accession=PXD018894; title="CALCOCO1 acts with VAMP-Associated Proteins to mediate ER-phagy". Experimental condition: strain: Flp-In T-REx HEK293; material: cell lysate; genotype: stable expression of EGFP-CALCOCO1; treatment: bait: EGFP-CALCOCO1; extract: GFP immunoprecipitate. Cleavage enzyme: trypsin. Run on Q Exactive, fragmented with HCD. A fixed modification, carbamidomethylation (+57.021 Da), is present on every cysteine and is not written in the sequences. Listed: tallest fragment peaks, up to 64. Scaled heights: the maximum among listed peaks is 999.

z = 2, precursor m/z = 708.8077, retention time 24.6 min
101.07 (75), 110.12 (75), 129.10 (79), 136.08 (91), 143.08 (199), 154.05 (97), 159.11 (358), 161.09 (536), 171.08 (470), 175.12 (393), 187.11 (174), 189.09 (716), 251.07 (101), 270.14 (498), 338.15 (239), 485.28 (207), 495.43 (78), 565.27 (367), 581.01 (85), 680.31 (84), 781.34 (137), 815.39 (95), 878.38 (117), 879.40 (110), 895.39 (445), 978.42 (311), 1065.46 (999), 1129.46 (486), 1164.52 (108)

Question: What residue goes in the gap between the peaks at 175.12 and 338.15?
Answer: The step is 163.03; methionine (M) with dioxidation has residue mass 163.03 and matches it.

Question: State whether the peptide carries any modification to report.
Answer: Yes, the following: oxidation on M5 and dioxidation on M11.

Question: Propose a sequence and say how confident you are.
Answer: TSVSM(ox)NTDNLM(diox)R, 90%

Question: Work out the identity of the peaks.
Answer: {"internal SV-CO": 159.11, "a2": 161.09, "b2-H2O": 171.08, "y1": 175.12, "internal SV": 187.11, "b2": 189.09, "b3-H2O": 270.14, "y2": 338.15, "y4": 565.27, "y5": 680.31, "y7-NH3": 878.38, "y7": 895.39, "y9-CH4SO": 1065.46, "y9": 1129.46}

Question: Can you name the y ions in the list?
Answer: y1, y2, y4, y5, y7 and y9.

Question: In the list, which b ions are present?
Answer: b2.

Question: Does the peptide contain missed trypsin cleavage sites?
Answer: Zero.

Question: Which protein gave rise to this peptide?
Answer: DNA-directed RNA polymerase I subunit RPA2 (POLR1B, Q9H9Y6), residues 407 to 418.